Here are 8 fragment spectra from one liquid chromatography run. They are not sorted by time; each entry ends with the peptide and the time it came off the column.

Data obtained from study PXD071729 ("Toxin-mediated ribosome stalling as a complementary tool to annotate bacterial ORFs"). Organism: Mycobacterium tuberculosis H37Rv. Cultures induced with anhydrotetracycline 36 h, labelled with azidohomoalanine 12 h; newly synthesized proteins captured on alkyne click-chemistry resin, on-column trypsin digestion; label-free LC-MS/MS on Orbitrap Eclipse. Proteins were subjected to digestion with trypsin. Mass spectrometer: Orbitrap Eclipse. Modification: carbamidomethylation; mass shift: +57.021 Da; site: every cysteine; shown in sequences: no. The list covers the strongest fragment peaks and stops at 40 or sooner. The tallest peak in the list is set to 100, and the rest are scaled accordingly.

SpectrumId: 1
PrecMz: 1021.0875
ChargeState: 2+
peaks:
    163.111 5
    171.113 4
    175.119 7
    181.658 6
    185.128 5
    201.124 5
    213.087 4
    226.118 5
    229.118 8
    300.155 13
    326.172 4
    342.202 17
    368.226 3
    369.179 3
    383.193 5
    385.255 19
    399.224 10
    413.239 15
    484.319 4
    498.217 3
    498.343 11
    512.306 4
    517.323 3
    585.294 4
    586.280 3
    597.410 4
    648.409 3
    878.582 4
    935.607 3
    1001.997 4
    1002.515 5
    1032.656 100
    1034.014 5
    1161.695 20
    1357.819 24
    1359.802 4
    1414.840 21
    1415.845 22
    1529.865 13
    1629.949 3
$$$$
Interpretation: LDLAVDGPVEPGPALVLPLR
P(correct): 99%
Runners-up: nothing close
Ions assigned: 171.113: int(AV) | 175.119: y1 | 185.128: int(LA) | 201.124: a2 | 226.118: int(GPA) | 229.118: b2 | 300.155: int(DLA) | 326.172: int(PVE) | 342.202: b3 | 368.226: y3-NH3 | 369.179: int(VDGP) | 383.193: int(GPVE) | 385.255: y3 | 399.224: int(DLAV) | 413.239: b4 | 498.343: y4 | 512.306: b5 | 597.410: y5 | 878.582: y8 | 935.607: y9 | 1032.656: y10 | 1161.695: y11 | 1357.819: y13 | 1414.840: y14 | 1415.845: y14 iso1 | 1529.865: y15
RT (min): 110.0

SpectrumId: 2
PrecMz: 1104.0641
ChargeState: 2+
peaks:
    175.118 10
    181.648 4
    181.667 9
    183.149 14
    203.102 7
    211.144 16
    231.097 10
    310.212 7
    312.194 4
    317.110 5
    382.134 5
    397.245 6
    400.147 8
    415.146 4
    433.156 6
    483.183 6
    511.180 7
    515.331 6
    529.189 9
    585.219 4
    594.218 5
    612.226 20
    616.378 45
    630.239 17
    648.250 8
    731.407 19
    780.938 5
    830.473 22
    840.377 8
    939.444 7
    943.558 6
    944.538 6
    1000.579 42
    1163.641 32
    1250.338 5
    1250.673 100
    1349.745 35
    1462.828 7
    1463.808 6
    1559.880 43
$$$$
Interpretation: TESDGGTPLVSYGIVDTQLVR
P(correct): 99%
Runners-up: nothing close
Ions assigned: 175.118: y1 | 183.149: int(PL-CO) | 203.102: a2 | 211.144: int(PL) | 231.097: b2 | 310.212: int(PLV) | 312.194: int(TPL) | 317.110: int(SDGG) | 397.245: int(PLVS) | 415.146: b4-H2O | 433.156: b4 | 515.331: y4 | 529.189: b6-H2O | 616.378: y5 | 630.239: b7-H2O | 648.250: b7 | 731.407: y6 | 830.473: y7 | 840.377: b9-H2O | 939.444: b10-H2O | 943.558: y8 | 1000.579: y9 | 1163.641: y10 | 1250.673: y11 | 1349.745: y12 | 1462.828: y13 | 1559.880: y14
RT (min): 97.7

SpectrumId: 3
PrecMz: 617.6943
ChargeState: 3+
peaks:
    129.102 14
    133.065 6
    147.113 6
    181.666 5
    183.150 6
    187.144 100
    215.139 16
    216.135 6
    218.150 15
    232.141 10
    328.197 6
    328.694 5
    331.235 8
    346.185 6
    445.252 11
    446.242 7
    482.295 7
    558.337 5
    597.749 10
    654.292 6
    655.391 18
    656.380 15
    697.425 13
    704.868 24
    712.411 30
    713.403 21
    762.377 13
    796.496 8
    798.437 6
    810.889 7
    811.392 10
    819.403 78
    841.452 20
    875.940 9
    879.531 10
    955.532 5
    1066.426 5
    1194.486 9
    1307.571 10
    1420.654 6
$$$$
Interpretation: SKPTIAVVTLEGPIVNGR
P(correct): 99%
Runners-up: nothing close
Ions assigned: 216.135: b2 | 232.141: y2 | 328.197: y6(2+) | 346.185: y3 | 445.252: y4 | 482.295: int(PTIAV) | 558.337: y5 | 655.391: y6 | 697.425: b7 | 712.411: y7 | 796.496: b8 | 841.452: y8 | 879.531: b9-H2O
RT (min): 92.1

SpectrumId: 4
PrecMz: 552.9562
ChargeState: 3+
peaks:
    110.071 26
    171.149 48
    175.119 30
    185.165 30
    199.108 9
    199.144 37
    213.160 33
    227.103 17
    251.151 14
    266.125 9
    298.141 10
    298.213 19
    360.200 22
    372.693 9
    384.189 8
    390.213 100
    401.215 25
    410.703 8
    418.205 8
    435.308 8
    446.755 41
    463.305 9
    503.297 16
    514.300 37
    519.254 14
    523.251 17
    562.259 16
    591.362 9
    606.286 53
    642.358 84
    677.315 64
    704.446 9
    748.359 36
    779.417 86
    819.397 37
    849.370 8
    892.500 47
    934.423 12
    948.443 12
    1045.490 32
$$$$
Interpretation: VVVVGGTPEAAASTNER
P(correct): 99%
Runners-up: nothing close
Ions assigned: 171.149: a2 | 175.119: y1 | 199.144: b2 | 298.141: int(PEA) | 298.213: b3 | 418.205: y3 | 519.254: y4 | 523.251: y10(2+) | 606.286: y5 | 748.359: y7 | 819.397: y8 | 948.443: y9 | 1045.490: y10
Probably mixed in: VLIHQLPER (2+), giving 213.160: b2 | 401.215: y3 | 463.305: b4 | 514.300: y4 | 591.362: b5 | 642.358: y5 | 704.446: b6 | 779.417: y6 | 892.500: y7
RT (min): 51.8

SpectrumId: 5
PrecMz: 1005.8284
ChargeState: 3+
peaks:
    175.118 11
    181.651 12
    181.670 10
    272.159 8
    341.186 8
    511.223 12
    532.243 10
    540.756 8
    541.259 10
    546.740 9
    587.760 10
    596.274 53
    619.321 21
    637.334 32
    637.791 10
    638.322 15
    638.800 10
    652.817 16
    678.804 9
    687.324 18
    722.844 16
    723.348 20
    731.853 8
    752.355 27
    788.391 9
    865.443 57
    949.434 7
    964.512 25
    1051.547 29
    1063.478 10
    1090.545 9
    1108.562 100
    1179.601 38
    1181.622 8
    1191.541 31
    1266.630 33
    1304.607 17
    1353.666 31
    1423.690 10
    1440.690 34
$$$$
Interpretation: VAPHDVSQDNQISALSSSAGSVLDSLFDR
P(correct): 99%
Runners-up: nothing close
Ions assigned: 175.118: y1 | 272.159: int(ISA) | 532.243: b10(2+) | 587.760: b11-NH3(2+) | 596.274: b11(2+) | 619.321: b6 | 637.334: y5 | 652.817: b12(2+) | 687.324: b13-H2O(2+) | 722.844: b14-H2O(2+) | 723.348: b14-H2O(2+) iso1 | 731.853: b14(2+) | 752.355: y6 | 788.391: b15(2+) | 865.443: y7 | 949.434: b9 | 964.512: y8 | 1051.547: y9 | 1063.478: b10 | 1090.545: y10-H2O | 1108.562: y10 | 1179.601: y11 | 1191.541: b11 | 1266.630: y12 | 1304.607: b12 | 1353.666: y13 | 1423.690: y14-NH3 | 1440.690: y14
RT (min): 115.2

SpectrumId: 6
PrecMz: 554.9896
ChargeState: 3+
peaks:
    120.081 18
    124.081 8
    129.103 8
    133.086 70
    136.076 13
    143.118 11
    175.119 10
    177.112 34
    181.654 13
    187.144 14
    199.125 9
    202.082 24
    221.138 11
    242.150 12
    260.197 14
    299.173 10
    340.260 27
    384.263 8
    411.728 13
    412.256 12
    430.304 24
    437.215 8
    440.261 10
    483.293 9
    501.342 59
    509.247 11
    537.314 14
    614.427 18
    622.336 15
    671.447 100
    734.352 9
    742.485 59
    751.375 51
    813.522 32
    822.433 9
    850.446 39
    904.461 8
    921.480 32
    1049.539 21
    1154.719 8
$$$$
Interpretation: SNIGHLEVAAGIAGLIK
P(correct): 99%
Runners-up: nothing close
Ions assigned: 129.103: y1-H2O | 187.144: y3(2+) | 202.082: b2 | 242.150: int(VAA) | 260.197: y2 | 299.173: int(VAAG) | 430.304: y4 | 437.215: int(GHLE) | 501.342: y5 | 509.247: b5 | 614.427: y6 | 622.336: b6 | 671.447: y7 | 734.352: b7-NH3 | 742.485: y8 | 751.375: b7 | 813.522: y9 | 850.446: b8 | 904.461: b9-NH3 | 921.480: b9 | 1049.539: b11 | 1154.719: y12
RT (min): 100.8

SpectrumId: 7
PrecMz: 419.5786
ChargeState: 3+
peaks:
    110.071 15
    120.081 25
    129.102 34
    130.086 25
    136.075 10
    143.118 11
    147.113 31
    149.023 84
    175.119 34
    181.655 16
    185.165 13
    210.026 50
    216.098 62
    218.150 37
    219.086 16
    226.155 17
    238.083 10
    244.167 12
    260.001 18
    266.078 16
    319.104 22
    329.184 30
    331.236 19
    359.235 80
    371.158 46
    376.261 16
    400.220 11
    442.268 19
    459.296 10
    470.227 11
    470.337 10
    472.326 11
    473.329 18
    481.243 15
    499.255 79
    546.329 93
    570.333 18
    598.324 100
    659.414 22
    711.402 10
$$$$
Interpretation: KPSADVLSQIAK
P(correct): 99%
Runners-up: nothing close
Ions assigned: 129.102: y1-H2O | 130.086: y1-NH3 | 147.113: y1 | 216.098: int(SQ) | 218.150: y2 | 226.155: b2 | 329.184: int(LSQ) | 331.236: y3 | 371.158: int(PSAD) | 400.220: int(SQIA) | 442.268: y4-NH3 | 459.296: y4 | 470.227: int(PSADV) | 481.243: b5-H2O | 499.255: b5 | 546.329: y5 | 570.333: a6 | 598.324: b6 | 659.414: y6 | 711.402: b7
RT (min): 62.5

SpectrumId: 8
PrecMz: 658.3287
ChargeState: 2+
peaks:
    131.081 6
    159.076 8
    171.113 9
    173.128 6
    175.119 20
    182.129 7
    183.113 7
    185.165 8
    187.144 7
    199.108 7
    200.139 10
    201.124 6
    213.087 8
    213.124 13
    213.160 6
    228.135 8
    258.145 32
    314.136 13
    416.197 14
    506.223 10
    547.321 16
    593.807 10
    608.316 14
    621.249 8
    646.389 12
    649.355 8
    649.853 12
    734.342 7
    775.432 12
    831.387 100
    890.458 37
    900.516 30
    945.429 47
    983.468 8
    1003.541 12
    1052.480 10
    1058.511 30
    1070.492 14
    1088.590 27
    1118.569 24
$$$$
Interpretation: SAVLNPLDESDR
P(correct): 99%
Runners-up: nothing close
Ions assigned: 131.081: a2 | 159.076: b2 | 171.113: int(AV) | 175.119: y1 | 185.165: int(VL-CO) | 200.139: int(LN-CO) | 213.160: int(VL) | 228.135: int(LN) | 258.145: b3 | 416.197: y7(2+) | 506.223: y4 | 621.249: y5 | 831.387: y7 | 945.429: y8 | 1058.511: y9
Probably mixed in: TPDIDEVGITTR (2+), giving 199.108: b2 | 314.136: b3 | 547.321: y5 | 646.389: y6 | 775.432: y7 | 890.458: y8 | 1003.541: y9 | 1118.569: y10
RT (min): 66.5